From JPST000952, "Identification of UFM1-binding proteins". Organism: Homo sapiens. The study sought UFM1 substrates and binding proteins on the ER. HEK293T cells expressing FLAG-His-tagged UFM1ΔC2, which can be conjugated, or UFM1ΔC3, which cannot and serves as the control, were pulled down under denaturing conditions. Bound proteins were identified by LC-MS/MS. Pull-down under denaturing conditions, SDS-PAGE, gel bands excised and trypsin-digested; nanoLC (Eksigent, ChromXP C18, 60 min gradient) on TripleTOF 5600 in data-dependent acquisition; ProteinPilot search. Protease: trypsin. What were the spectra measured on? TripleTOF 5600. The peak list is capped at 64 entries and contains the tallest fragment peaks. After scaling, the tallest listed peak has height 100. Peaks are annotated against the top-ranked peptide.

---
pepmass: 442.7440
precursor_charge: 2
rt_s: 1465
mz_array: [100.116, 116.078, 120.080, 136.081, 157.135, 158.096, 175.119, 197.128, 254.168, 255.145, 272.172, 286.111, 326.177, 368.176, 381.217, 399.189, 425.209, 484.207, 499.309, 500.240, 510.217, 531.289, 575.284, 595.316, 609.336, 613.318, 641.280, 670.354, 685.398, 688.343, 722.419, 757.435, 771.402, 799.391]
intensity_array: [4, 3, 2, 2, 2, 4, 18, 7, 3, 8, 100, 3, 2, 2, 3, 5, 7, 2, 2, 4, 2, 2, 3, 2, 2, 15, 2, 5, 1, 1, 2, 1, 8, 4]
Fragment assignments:
158.096: y(1)-NH3
175.119: y(1)
255.145: y(2)-NH3
272.172: y(2)
368.176: b(3)-H2O
499.309: y(4)
595.316: b(5)-H2O
613.318: b(5)
Likeliest peptide: DRNARPR (secure)
Formula: C34H61N17O11; Calculated mass: 883.4736 Da; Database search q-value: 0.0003; Protein match: Ephrin type-B receptor 4 (EPHB4, P54760); Position in protein: 860-866; Neutral mass: 883.473 Da; Order not fixed by the main ion series: D1-N3, A4-R5